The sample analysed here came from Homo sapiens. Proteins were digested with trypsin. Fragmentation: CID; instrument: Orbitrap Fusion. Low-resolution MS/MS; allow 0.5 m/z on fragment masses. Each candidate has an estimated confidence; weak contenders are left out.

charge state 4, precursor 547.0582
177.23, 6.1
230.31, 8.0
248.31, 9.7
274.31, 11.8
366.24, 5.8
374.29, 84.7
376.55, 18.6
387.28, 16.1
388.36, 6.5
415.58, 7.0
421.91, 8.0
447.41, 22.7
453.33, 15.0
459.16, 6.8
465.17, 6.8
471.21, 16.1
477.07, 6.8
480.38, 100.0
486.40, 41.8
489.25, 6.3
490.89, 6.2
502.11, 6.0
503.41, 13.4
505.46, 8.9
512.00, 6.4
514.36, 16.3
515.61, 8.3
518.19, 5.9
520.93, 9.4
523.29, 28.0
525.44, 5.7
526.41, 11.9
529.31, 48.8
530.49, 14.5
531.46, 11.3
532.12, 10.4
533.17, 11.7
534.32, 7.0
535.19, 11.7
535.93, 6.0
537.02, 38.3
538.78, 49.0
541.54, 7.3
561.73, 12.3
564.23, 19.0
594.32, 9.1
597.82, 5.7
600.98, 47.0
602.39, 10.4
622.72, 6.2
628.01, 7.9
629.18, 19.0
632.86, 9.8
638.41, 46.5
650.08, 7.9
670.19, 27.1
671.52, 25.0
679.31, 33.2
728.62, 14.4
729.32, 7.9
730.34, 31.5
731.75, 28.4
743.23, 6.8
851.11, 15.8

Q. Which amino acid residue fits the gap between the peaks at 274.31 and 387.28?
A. The gap comes to 112.97. The residue that fits is leucine or isoleucine (L/I), residue mass 113.08.

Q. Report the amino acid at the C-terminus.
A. It is arginine (R).

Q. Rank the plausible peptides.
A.
  (+229.16)-RGEK(+42.01)GEVVETVEDVIVR	95%

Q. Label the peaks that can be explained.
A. [(274.31, "y2"), (387.28, "y3"), (486.40, "y4"), (514.36, "b7 2+"), (529.31, "b12 3+"), (538.78, "y14 3+"), (564.23, "b8 2+"), (638.41, "b15 3+"), (679.31, "b10 2+"), (728.62, "b11 2+"), (730.34, "y6")]

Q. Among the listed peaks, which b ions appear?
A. b7, b8, b10, b11, b12 and b15.

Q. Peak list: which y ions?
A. y2, y3, y4, y6 and y14.

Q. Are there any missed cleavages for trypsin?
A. It contains 1, located after R1.